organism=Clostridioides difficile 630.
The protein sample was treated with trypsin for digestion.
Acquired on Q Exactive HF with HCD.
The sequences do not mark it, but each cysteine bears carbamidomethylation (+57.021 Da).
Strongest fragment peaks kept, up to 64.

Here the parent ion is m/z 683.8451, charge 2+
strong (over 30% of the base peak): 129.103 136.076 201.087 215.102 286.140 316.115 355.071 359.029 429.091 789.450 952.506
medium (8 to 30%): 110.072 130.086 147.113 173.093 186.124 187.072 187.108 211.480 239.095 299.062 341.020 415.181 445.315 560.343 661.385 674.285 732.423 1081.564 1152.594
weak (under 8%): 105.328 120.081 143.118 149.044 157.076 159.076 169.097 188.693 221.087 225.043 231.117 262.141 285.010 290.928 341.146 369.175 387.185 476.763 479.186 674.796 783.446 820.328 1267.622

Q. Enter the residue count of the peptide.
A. Length: 13 residues.

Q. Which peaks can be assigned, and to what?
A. y1 +K at 147.113 | y4 +GKL at 445.315 | y5 +D at 560.343 | y6 +T at 661.385 | y7 +A at 732.423 | y8 +G at 789.450 | y9 +Y at 952.506 | y9 2+ at 476.763 | y10 +E at 1081.564 | y11 +A at 1152.594 | y12 +D at 1267.622 | b2 +VD at 215.102 | b3 +A at 286.140 | b4 +E at 415.181 | y1-H2O at 129.103 | y1-NH3 at 130.086 | a2 at 187.108 | internal DA-CO at 159.076 | internal AT at 173.093 | internal GK at 186.124 | internal DA at 187.072 | internal AE at 201.087 | internal DAE at 316.115 | Imm-Y at 136.076

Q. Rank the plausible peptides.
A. VDAEYGATDGKLK
Assignment confidence: firm

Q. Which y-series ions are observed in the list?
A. y1, y4, y5, y6, y7, y8, y9, y10, y11 and y12.

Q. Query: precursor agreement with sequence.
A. Taking 683.8461 as the calculated m/z, the error equals -1.4 ppm.

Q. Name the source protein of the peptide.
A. Rubrerythrin (CD630_15240, Q18C45), residues 128 to 140; the same sequence is also encoded elsewhere (other genes: 1).

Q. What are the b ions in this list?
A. b2, b3 and b4.